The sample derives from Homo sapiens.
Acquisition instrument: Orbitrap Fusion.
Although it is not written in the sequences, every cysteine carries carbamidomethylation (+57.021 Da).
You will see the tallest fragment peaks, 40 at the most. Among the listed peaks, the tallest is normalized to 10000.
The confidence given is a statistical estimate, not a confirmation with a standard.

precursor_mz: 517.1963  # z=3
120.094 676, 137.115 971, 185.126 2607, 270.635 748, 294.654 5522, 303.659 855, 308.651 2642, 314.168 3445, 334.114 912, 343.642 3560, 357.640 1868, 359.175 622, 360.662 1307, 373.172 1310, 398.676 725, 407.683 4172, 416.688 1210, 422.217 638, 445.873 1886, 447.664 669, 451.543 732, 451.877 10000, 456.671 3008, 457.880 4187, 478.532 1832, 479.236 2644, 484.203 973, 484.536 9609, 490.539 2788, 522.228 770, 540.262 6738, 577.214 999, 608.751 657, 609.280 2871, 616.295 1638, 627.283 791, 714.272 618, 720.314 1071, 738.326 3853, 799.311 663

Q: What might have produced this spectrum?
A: R[+10.0083]S[+79.9663]WGHES[+79.9663]PEER[+10.0083] - 0.99

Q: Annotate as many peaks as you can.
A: 185.126 (y1) | 270.635 (y4(2+)) | 308.651 (b5-H3PO4(2+)) | 314.168 (y2) | 334.114 (b2) | 357.640 (b5(2+)) | 373.172 (b6-H3PO4(2+)) | 422.217 (b3-H3PO4) | 456.671 (b7-H3PO4(2+)) | 479.236 (b4-H3PO4) | 484.536 (prec-H3PO4(3+)) | 540.262 (y4) | 577.214 (b4) | 609.280 (y5-H3PO4) | 616.295 (b5-H3PO4) | 714.272 (b5) | 738.326 (y6-H3PO4)

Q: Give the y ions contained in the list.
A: y1, y2 and y4.